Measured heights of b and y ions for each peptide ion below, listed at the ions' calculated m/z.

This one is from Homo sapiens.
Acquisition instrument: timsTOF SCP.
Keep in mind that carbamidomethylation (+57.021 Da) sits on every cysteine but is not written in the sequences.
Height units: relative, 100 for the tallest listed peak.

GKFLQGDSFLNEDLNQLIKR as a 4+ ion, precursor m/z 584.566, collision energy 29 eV
621.844: 100 (y10++)
417.211: 98 (b8++)
839.907: 98 (b15++)
980.484: 88 (b9)
333.192: 87 (b3)
329.224: 83 (y5++)
678.386: 83 (y11++)
416.298: 78 (y3)
604.309: 74 (b11++)
564.822: 73 (y9++)
446.276: 72 (b4)
833.415: 71 (b8)
500.301: 62 (y8++)
316.182: 60 (b6++)
903.936: 48 (b16++)
631.356: 46 (b6)
884.568: 46 (y7)
771.484: 45 (y6)
386.245: 44 (y6++)
574.335: 44 (b5)
529.382: 30 (y4)
999.595: 30 (y8)
303.214: 29 (y2)
657.441: 29 (y5)
1139.613: 15 (y19++)

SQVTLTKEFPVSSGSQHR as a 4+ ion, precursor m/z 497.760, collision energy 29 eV
527.268: 100 (y4)
336.165: 95 (y6++)
444.245: 79 (b8++)
379.681: 77 (y7++)
477.741: 77 (y9++)
529.298: 72 (b5)
758.354: 66 (y7)
312.178: 63 (y2)
584.290: 61 (y5)
671.322: 60 (y6)
630.346: 52 (b6)
954.475: 47 (y9)
730.368: 44 (y13++)
857.422: 43 (y8)
416.214: 37 (b4)
551.275: 34 (y10++)

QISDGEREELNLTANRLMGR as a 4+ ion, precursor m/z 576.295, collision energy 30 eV
459.751: 100 (y8++)
573.314: 96 (y10++)
629.856: 72 (y11++)
409.227: 48 (y7++)
373.708: 46 (y6++)
516.293: 44 (y9++)
694.377: 38 (y12++)
363.181: 38 (y3)
476.265: 29 (y4)
758.899: 29 (y13++)
901.471: 27 (y15++)
444.209: 13 (b4)

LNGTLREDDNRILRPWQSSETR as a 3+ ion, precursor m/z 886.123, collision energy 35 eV
879.456: 100 (y14++)
833.953: 96 (b14++)
707.332: 91 (y6)
990.464: 83 (y8)
821.942: 67 (y13++)
1014.485: 62 (b9)
899.458: 55 (b8)
882.479: 27 (b15++)

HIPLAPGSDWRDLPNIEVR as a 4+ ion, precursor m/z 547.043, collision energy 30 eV
778.894: 100 (y13++)
315.192: 75 (b6++)
750.384: 65 (y12++)
348.203: 57 (b3)
251.150: 52 (b2)
827.421: 52 (y14++)
630.357: 52 (y5)
532.324: 51 (b5)
364.208: 45 (y6++)
403.230: 44 (y3)
274.187: 40 (y2)
649.354: 40 (y10++)
706.868: 31 (y11++)
840.494: 26 (y7)
955.521: 21 (y8)
516.314: 18 (y4)
686.398: 18 (b7)
461.287: 15 (b4)
727.410: 7 (y6)

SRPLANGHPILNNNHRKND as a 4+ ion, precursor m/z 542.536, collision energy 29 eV
562.781: 100 (y9++)
696.379: 93 (b7)
532.284: 46 (y4)
667.850: 46 (y11++)
525.314: 44 (b5)
506.239: 43 (y8++)
639.357: 39 (b6)
635.854: 33 (b12++)
244.140: 32 (b2)
669.343: 31 (y5)
1011.471: 24 (y8)
465.749: 19 (b9++)
833.438: 15 (b8)
454.277: 6 (b4)
692.876: 6 (b13++)

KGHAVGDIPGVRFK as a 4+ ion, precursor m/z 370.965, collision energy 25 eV
352.216: 100 (y6++)
550.310: 96 (b6)
549.351: 63 (y4)
606.372: 63 (y5)
394.220: 59 (b4)
665.337: 52 (b7)
408.758: 48 (y7++)
450.282: 48 (y3)
294.181: 43 (y2)
703.425: 43 (y6)
323.183: 42 (b3)

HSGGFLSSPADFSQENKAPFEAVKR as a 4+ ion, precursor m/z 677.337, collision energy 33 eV
846.483: 100 (y7)
486.210: 59 (b5)
645.791: 57 (b13++)
580.333: 49 (y10++)
773.358: 42 (b8)
387.182: 42 (b8++)
303.214: 37 (y2)
339.141: 37 (b4)
883.447: 36 (y15++)
686.326: 35 (b7)
459.264: 34 (y8++)
749.430: 32 (y6)
825.934: 30 (y14++)
918.966: 30 (y16++)
967.492: 30 (y17++)
423.745: 30 (y7++)
599.294: 28 (b6)
1159.658: 28 (y10)
473.319: 27 (y4)
225.098: 27 (b2)
402.282: 26 (y3)
917.520: 23 (y8)
602.362: 22 (y5)
644.854: 20 (y11++)
1045.615: 20 (y9)
708.883: 19 (y12++)
1056.474: 5 (b11)

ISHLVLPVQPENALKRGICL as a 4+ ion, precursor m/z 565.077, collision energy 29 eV
635.850: 100 (y11++)
451.266: 86 (b4)
550.335: 71 (b5)
522.803: 55 (y9++)
699.880: 55 (y12++)
465.781: 52 (y8++)
332.213: 47 (b6++)
859.518: 45 (y7)
380.739: 45 (b7++)
699.891: 41 (b13++)
663.419: 36 (b6)
292.133: 35 (y2)
338.182: 35 (b3)
746.434: 34 (y6)
859.540: 33 (b8)
749.414: 32 (y13++)
618.339: 24 (y5)
930.555: 23 (y8)
462.238: 15 (y4)

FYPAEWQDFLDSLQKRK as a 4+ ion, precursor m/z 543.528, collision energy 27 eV
559.367: 100 (y4)
494.301: 90 (y8++)
625.349: 88 (y10++)
567.835: 86 (y9++)
380.245: 79 (y6++)
303.214: 50 (y2)
782.418: 38 (y12++)
689.378: 33 (y11++)
759.484: 28 (y6)
431.309: 25 (y3)
874.510: 20 (y7)
608.271: 9 (b5)

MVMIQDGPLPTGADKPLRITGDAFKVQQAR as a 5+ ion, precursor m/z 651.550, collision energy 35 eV
231.116: 100 (b2)
601.342: 58 (y5)
365.222: 46 (y6++)
474.275: 41 (y8++)
1086.598: 40 (y20++)
1007.563: 37 (y18++)
438.756: 36 (y7++)
745.415: 35 (y13++)
374.215: 33 (y3)
775.348: 32 (b7)
914.531: 29 (y16++)
610.823: 29 (y11++)
801.957: 28 (y14++)
729.437: 28 (y6)
850.484: 28 (y15++)
362.157: 26 (b3)
947.542: 24 (y8)
876.505: 23 (y7)
1135.124: 22 (y21++)
475.241: 20 (b4)
1062.569: 19 (y9)
502.273: 5 (y4)
972.045: 5 (y17++)
1220.638: 5 (y11)

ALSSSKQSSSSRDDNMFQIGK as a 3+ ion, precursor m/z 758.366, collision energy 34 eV
914.436: 100 (y16++)
786.360: 80 (y14++)
978.939: 70 (b18++)
1044.984: 67 (y19++)
317.218: 65 (y3)
914.910: 61 (b17++)
789.410: 41 (b8)
702.378: 35 (b7)
272.160: 11 (b3)